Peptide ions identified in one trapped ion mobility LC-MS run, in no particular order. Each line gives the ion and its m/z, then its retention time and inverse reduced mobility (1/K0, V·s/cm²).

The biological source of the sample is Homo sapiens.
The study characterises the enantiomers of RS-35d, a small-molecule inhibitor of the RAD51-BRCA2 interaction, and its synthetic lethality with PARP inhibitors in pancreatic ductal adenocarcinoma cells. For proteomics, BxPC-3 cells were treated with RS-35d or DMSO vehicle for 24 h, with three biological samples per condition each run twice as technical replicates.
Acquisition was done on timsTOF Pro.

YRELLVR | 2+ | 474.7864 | 19.9 min | 0.835
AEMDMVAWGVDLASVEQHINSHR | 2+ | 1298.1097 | 48.8 min | 1.368
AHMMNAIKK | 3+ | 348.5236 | 7.7 min | 0.671
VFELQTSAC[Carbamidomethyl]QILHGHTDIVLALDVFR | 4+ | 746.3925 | 58.6 min | 0.915
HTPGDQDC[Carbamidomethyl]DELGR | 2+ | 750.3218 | 15.2 min | 0.959
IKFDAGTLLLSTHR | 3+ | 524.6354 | 35.5 min | 0.856
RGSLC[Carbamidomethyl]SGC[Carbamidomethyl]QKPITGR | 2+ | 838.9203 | 12.9 min | 1.055
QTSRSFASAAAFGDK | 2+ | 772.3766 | 25.5 min | 1.040
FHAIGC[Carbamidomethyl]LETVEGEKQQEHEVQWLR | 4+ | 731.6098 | 33.6 min | 0.982
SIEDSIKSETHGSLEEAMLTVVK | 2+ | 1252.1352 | 44.2 min | 1.325
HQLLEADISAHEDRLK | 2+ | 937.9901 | 23.8 min | 1.178
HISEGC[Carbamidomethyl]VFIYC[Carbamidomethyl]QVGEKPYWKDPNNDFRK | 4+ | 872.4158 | 33.4 min | 1.037
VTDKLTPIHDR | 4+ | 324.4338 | 15.4 min | 0.706
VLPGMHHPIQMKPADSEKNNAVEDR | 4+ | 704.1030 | 20.8 min | 0.967
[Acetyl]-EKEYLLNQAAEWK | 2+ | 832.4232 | 34.5 min | 1.093
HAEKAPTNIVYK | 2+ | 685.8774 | 15.0 min | 1.024
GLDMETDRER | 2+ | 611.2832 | 16.3 min | 0.931
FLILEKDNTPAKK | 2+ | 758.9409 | 22.2 min | 1.065
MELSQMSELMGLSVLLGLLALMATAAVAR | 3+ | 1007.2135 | 58.9 min | 1.279
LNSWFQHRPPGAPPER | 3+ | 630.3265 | 24.3 min | 0.900
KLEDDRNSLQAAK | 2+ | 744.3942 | 13.9 min | 1.038
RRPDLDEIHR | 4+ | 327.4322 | 14.5 min | 0.684
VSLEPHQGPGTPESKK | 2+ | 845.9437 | 14.9 min | 1.055
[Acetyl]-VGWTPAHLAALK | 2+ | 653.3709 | 28.5 min | 0.998
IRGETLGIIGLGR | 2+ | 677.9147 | 34.2 min | 0.986
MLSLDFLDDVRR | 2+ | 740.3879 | 45.4 min | 1.059
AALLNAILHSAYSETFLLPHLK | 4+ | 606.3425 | 56.3 min | 0.911
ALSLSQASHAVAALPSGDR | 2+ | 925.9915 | 33.7 min | 1.218
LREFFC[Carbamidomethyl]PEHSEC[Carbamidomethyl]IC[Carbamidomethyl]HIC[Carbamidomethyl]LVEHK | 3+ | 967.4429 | 31.4 min | 1.106
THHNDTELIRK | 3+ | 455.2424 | 10.3 min | 0.762
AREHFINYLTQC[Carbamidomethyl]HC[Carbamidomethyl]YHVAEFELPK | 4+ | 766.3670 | 36.2 min | 1.015
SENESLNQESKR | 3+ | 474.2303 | 7.8 min | 0.773
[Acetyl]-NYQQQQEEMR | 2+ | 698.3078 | 14.8 min | 0.945
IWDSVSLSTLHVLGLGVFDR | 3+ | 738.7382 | 57.0 min | 0.920
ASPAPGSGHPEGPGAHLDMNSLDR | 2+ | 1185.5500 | 25.1 min | 1.222
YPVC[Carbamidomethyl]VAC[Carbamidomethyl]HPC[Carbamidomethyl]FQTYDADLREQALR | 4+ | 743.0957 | 35.3 min | 1.002
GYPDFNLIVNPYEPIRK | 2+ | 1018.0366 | 44.2 min | 1.221
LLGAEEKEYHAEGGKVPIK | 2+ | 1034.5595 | 22.2 min | 1.226
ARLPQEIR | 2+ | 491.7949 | 16.6 min | 0.848
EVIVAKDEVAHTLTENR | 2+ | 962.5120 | 26.2 min | 1.189
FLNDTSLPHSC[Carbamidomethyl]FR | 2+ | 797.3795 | 30.5 min | 1.078
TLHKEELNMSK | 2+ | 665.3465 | 13.6 min | 0.980
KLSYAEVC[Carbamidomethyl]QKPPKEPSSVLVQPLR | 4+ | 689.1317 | 29.7 min | 0.972
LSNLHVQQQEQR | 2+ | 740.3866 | 15.0 min | 0.996
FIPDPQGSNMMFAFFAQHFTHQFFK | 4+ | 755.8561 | 58.0 min | 0.938
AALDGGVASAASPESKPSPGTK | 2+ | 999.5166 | 21.3 min | 1.283
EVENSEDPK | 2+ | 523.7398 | 9.6 min | 0.844
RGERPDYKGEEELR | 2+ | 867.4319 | 14.2 min | 1.055
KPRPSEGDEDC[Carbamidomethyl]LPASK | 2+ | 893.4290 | 13.7 min | 1.098
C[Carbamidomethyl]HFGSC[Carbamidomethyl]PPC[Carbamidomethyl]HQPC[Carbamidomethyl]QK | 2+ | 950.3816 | 13.2 min | 1.108
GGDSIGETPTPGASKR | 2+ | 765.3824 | 15.7 min | 1.010
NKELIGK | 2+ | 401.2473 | 9.7 min | 0.753
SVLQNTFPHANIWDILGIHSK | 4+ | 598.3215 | 50.4 min | 0.885
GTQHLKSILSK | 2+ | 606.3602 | 16.7 min | 0.930
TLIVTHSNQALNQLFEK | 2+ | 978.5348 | 37.2 min | 1.206
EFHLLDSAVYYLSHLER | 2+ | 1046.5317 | 55.4 min | 1.330
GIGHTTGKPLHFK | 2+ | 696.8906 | 13.8 min | 1.019
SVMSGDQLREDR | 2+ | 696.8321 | 18.3 min | 0.988
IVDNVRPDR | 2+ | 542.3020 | 14.5 min | 0.874